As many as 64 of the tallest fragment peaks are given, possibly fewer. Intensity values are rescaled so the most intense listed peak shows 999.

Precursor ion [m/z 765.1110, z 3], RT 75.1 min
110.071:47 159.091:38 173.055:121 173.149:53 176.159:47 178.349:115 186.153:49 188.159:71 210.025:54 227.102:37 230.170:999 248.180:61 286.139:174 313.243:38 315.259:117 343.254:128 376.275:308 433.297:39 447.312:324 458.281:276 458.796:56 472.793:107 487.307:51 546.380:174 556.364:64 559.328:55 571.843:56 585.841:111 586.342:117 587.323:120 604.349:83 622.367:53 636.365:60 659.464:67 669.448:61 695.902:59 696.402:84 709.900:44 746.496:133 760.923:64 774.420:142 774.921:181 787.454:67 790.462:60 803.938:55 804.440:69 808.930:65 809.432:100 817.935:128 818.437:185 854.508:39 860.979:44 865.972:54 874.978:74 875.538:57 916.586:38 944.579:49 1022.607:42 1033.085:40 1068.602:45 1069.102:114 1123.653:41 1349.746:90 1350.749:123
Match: (tmt)-IDEK(tmt)PETFESLVAK(tmt)
Chance of being right: 70%
Alternatives: (tmt)-LDEK(tmt)PETFESLVAK(tmt) (25%)
Ion assignments, taking the likeliest candidate: 227.10 (internal PE) | 230.17 (intact tag) | 315.26 (a1) | 343.25 (b1) | 376.28 (y1) | 447.31 (y2) | 458.28 (b2) | 472.79 (b4++) | 487.31 (internal EK(tmt)) | 546.38 (y3) | 559.33 (a3) | 585.84 (b6++) | 586.34 (b6++ isotope) | 587.32 (b3) | 636.37 (b7++) | 659.46 (y4) | 709.90 (b8++) | 746.50 (y5) | 774.42 (b9++) | 774.92 (b9++ isotope) | 808.93 (b10-H2O++) | 809.43 (b10-H2O++ isotope) | 817.94 (b10++) | 818.44 (b10++ isotope) | 865.97 (b11-NH3++) | 875.54 (y6) | 916.59 (a4) | 944.58 (b4) | 1022.61 (y7) | 1123.65 (y8) | 1349.75 (y10) | 1350.75 (y10 isotope)

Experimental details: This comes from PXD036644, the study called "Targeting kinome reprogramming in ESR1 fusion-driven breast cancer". The study's record names Homo sapiens and Mus musculus. Sample details: material: patient-derived xenograft tumor; clinical group: ER-positive breast cancer; fraction: 04. Digested with trypsin. Run on LTQ Orbitrap, fragmented with HCD.